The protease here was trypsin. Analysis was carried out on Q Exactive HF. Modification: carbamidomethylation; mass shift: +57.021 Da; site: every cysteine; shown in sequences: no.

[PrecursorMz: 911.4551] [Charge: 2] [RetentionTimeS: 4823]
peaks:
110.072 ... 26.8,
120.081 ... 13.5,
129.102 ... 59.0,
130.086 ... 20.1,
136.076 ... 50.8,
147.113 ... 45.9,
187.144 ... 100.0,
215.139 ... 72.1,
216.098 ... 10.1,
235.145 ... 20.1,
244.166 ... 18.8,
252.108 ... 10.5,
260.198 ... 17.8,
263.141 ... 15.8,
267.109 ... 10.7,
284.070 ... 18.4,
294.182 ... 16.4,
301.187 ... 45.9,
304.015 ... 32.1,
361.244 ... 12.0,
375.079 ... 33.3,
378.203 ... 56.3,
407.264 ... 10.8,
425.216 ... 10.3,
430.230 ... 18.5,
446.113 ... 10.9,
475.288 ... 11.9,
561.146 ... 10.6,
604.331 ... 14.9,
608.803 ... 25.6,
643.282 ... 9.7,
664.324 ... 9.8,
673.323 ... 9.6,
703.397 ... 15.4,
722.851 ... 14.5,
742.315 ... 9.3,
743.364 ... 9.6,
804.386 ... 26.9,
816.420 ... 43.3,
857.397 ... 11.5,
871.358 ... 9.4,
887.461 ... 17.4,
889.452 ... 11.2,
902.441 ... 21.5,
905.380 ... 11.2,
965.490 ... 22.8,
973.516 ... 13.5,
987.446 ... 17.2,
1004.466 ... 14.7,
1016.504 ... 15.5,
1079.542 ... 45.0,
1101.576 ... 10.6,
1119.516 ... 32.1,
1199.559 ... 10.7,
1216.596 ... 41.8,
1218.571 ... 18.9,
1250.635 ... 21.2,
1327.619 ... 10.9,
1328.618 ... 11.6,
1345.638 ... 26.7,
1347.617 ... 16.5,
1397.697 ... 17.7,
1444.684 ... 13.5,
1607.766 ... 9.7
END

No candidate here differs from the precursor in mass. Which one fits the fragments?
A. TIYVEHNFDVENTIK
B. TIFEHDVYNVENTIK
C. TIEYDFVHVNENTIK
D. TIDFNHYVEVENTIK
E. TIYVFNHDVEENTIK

Final answer: A, TIYVEHNFDVENTIK.

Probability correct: 99%
Marked peaks: imm H 110.072, imm F 120.081, y1-H2O 129.102, y1-NH3 130.086, imm Y 136.076, y1 147.113, a2 187.144, b2 215.139, NT internal 216.098, YV-CO internal 235.145, HN internal 252.108, y2 260.198, YV internal 263.141, EH internal 267.109, y3 361.244, b3 378.203, y4 475.288, y5 604.331, y10++ 608.803, y11-H2O++ 664.324, y11++ 673.323, y6 703.397, y12++ 722.851, b6 743.364, y13++ 804.386, precursor-H2O++ 902.441, y8 965.490, b8-NH3 987.446, y9 1079.542, b9 1119.516, y10-NH3 1199.559, y10 1216.596, b10 1218.571, y11-H2O 1327.619, y11-NH3 1328.618, y11 1345.638, b11 1347.617, y13 1607.766